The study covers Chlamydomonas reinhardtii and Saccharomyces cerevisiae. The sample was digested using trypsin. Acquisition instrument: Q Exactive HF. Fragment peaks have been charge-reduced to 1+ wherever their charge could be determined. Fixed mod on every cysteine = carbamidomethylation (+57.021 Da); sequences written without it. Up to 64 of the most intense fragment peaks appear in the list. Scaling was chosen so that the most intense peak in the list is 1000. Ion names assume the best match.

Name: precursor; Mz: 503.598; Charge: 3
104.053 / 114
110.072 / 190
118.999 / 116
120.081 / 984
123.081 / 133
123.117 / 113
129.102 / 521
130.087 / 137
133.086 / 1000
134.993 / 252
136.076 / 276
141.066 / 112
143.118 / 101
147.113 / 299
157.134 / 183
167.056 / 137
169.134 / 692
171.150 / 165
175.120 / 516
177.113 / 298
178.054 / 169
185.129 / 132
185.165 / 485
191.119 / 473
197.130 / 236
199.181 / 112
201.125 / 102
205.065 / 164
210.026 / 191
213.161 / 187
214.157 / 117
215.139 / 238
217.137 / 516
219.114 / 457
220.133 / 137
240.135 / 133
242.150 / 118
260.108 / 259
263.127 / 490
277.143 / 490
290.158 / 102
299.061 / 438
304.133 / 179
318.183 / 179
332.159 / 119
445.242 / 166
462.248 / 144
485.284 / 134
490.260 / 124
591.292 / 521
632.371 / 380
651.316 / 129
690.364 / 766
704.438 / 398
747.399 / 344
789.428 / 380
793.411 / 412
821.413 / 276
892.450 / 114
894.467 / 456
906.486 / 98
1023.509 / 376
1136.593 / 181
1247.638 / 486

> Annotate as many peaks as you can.
175.12 (y1), 632.37 (y5), 747.40 (y6), 894.47 (y7), 1023.51 (y8), 1136.59 (y9), 217.14 (a2), 104.05 (immonium M), 120.08 (immonium F)

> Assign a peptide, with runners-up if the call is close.
IMQLEFDSEKLR
Confidence: 99%

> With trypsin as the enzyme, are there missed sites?
Cleavage was missed after K10, for a total of 1.

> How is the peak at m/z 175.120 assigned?
That's y1 at m/z 175.120, in other words the last residue (R), charge 1+.